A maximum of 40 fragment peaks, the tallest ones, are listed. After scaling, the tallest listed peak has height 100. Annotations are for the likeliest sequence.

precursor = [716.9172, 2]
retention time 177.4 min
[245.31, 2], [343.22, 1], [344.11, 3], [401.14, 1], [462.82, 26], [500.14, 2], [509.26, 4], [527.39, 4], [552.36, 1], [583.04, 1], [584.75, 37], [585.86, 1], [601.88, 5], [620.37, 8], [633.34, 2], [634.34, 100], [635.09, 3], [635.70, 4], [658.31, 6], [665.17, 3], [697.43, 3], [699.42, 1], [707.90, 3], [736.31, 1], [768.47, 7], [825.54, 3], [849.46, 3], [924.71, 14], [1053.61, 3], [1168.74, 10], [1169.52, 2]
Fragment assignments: 509.26: y4; 665.17: y6; 849.46: y8; 584.75: b3; 697.43: b4; 768.47: b5; 825.54: b6; 924.71: b7; 1053.61: b8; 1168.74: b9; 707.90: p-H2O++; 585.86: b3 13C
Candidate peptides:
1. [TMT6plex]-LLQLAGVEDVF (99%)
Calculated mass: 1431.8176 Da
Backbone bonds with an ion: 7 of 10
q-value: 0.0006
From protein: Small ribosomal subunit protein uS5 (PAPYR_3438, A0ABQ9YN29)
Species: Paratrimastix pyriformis
Observed mass: 1431.820 Da
Stretches of unproven order: L1-Q3, V10-F11

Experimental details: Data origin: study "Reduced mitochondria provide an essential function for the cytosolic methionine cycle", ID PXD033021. The sample under study is from Paratrimastix pyriformis. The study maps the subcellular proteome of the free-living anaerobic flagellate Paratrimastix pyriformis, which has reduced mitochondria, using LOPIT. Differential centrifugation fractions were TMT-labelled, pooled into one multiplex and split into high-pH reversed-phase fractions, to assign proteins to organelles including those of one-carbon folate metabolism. Sample details: material: cells; tmt channels: differential centrifugation subcellular fractions (LOPIT). Digestion protease: trypsin. MS/MS on Orbitrap Fusion, fragmentation by CID. MS2 resolution: low (0.5 m/z tolerance).